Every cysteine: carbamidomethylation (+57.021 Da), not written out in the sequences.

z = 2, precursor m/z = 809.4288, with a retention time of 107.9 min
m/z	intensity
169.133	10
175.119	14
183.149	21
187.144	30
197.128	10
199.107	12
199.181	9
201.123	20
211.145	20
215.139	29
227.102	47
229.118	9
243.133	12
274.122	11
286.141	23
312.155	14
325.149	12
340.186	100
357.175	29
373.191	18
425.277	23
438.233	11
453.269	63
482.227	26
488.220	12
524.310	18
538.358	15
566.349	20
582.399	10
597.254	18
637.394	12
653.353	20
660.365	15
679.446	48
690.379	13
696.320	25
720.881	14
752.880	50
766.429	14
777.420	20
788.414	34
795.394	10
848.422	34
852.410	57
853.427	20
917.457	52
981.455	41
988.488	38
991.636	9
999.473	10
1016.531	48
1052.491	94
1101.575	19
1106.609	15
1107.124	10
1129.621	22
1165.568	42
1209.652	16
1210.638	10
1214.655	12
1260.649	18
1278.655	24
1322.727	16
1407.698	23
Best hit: IPELLAEGVVDSM[Oxidation]TK (90%)
Monoisotopic mass: 1616.8331 Da; Error: +6.1 ppm; Cleavages seen: 11 of 14; Taxon: Cricetulus griseus; Measured neutral mass: 1616.843 Da
Fragment ions:
482.23,y4+
597.25,y5+
696.32,y6+
795.39,y7+
852.41,y8+
981.46,y9+
1052.49,y10+
1165.57,y11+
1278.66,y12+
1407.70,y13+
752.88,y14++
211.15,b2+
340.19,b3+
453.27,b4+
566.35,b5+
637.39,b6+
766.43,b7+
788.41,y8-CH4SO+
917.46,y9-CH4SO+
988.49,y10-CH4SO+
1101.58,y11-CH4SO+
1214.66,y12-CH4SO+
1260.65,y12-H2O+
720.88,y14-CH4SO++
183.15,a2+
425.28,a4+
538.36,a5+
777.42,precursor-CH4SO++
199.11,int. PE-CO
215.14,int. EL-CO
227.10,int. PE
243.13,int. EL
286.14,int. EGV
357.18,int. AEGV
524.31,int. PELLA
653.35,int. PELLAE

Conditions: The sample was obtained from Cricetulus griseus. Cells were lysed in RIPA buffer with sonication, then digested with trypsin by semi-automated SP3. Peptides were separated by nano C18 reversed-phase LC with a 150 min gradient and analysed by Orbitrap DDA (top 20 HCD) in positive mode. Sample details: strain: CHO-K1 (monoclonal antibody producing); material: cells; medium: SFM-II; treatment: 37 °C (no shift). Protease: trypsin. MS2 spectra: HCD, acquired on Orbitrap Eclipse.